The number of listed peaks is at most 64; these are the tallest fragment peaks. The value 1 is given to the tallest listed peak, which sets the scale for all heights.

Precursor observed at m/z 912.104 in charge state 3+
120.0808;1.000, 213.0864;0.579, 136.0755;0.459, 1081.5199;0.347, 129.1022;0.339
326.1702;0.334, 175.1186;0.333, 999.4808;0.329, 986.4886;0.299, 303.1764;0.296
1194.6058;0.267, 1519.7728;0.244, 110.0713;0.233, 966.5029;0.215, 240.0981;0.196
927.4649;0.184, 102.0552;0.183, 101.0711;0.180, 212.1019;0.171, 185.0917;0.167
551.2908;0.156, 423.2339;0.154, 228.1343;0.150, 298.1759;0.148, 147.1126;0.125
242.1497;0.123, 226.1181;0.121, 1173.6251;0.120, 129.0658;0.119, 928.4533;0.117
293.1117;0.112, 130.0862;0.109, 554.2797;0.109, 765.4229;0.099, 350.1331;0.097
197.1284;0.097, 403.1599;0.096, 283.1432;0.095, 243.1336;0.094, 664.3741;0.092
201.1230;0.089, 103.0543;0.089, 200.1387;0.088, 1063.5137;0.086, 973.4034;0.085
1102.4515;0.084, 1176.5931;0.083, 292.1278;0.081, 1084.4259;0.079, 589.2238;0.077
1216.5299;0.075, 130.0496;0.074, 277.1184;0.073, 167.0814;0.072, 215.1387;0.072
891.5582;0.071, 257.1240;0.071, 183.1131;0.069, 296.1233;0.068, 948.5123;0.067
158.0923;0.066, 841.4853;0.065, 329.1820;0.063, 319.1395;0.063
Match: QQYEGYGFEIPDILDSNTLQTFR
Match probability: 99%
Monoisotopic mass: 2733.2922 Da; Matched intensity: 63%; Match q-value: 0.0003; Organism: Mus musculus; Precursor neutral mass: 2733.290 Da
Explained peaks: 120.0808 imm F, 213.0864 internal PD, 136.0755 imm Y, 1081.5199 y9, 326.1702 internal IPD, 175.1186 y1, 1194.6058 y10, 1519.7728 y13, 966.5029 y8, 240.0981 b2-NH3, 102.0552 imm E, 101.0711 a1, 185.0917 internal PD-CO, 551.2908 y4, 423.2339 y3, 242.1497 internal LQ, 293.1117 internal YE, 554.2797 internal PDILD, 765.4229 y6, 350.1331 internal YEG, 197.1284 internal TL-H2O, 403.1599 b3-NH3, 243.1336 internal EI, 664.3741 y5, 1063.5137 y9-H2O, 973.4034 b8, 1102.4515 b9, 1176.5931 y10-H2O, 292.1278 internal QY, 1084.4259 b9-H2O, 589.2238 b5-NH3, 277.1184 internal FE, 215.1387 internal TL, 257.1240 b2, 158.0923 y1-NH3, 329.1820 internal NTL

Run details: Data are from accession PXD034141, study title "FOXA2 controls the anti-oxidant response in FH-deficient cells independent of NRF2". The material is from Mus musculus. Conditions of this sample: strain: Fh1-/- clone 1 cell line; material: cells; genotype: Fh1 knockout; time: 48 hours culture; extract: RIME immunoprecipitation, on-bead tryptic digest. Digestion of the proteins employed trypsin. The fragmentation method was HCD, and the measurements were made on Q Exactive HF.